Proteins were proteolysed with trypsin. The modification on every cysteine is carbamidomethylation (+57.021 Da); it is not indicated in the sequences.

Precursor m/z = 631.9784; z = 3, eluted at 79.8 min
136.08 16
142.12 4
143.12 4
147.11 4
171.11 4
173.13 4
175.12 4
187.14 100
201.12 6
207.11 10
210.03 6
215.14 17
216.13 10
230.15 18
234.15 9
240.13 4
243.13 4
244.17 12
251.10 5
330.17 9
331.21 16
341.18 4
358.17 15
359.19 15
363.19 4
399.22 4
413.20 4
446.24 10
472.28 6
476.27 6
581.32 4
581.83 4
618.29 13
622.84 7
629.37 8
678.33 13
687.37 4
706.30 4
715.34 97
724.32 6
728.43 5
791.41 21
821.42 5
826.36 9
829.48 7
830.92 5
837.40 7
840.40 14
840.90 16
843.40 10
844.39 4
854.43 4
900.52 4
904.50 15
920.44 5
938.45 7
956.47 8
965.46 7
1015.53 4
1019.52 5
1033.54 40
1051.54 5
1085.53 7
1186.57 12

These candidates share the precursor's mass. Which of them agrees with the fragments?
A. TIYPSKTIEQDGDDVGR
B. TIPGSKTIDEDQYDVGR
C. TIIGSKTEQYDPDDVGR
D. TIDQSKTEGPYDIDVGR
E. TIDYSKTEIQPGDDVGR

Chosen: E (TIDYSKTEIQPGDDVGR).

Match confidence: 0.99
Fragment matches: 187.14 -> a2; 715.34 -> y7; 230.15 -> internal-KT; 215.14 -> b2; 136.08 -> immonium Y; 331.21 -> y3; 840.90 -> y15 2+ iso1; 359.19 -> internal-KTE; 358.17 -> y7 2+; 840.40 -> y15 2+; 618.29 -> y6; 1186.57 -> y11; 216.13 -> internal-SK; 843.40 -> y8; 446.24 -> y4; 826.36 -> y8-NH3; 330.17 -> b3; 956.47 -> y9; 1085.53 -> y10; 938.45 -> b8; 472.28 -> internal-KTEI; 920.44 -> b8-H2O; 1051.54 -> b9; 251.10 -> internal-YS; 175.12 -> y1; 243.13 -> internal-EI; 413.20 -> y8-H2O 2+; 341.18 -> internal-KTE-H2O
Likely also present: YADECKDIATVEQKPK, charge 3, m/z 632.31; its peaks: 147.11 -> y1; 244.17 -> y2; 629.37 -> y5; 728.43 -> y6; 829.48 -> y7; 900.52 -> y8